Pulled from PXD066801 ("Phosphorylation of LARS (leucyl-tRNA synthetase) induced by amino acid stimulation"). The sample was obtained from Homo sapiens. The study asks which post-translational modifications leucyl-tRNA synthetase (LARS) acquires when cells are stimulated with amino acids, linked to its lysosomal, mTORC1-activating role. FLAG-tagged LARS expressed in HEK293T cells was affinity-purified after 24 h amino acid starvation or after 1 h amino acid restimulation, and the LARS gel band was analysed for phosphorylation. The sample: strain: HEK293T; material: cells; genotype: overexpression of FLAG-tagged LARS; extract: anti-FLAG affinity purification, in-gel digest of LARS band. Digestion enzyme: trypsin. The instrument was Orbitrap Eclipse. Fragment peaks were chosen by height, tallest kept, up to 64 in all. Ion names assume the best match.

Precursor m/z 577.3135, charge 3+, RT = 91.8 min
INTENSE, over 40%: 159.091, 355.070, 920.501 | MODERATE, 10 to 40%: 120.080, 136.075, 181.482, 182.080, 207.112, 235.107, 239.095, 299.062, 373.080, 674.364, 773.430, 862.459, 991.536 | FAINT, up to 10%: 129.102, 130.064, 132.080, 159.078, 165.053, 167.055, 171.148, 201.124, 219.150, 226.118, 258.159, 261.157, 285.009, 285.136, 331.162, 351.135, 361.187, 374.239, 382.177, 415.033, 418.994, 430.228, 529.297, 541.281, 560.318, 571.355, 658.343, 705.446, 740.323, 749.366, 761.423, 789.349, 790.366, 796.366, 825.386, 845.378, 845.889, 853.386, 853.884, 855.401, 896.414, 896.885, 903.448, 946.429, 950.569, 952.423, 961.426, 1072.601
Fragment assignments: [(136.075, "imm. Y"), (159.091, "imm. W"), (182.080, "y1"), (331.162, "b3"), (430.228, "b4"), (529.297, "b5"), (658.343, "b6"), (749.366, "y5"), (862.459, "y6"), (1072.601, "y8")]
Ranked matches:
  SKDVVEPLLRPQWY [85%]
Modifications: none
Theoretical neutral mass: 1728.9199 Da
Precursor error: -0.7 ppm
Explained intensity: 20%
Bond coverage: 7 of 13
Taxon: Homo sapiens
Observed mass: 1728.919 Da
Peptide ends: one end was not made by the enzyme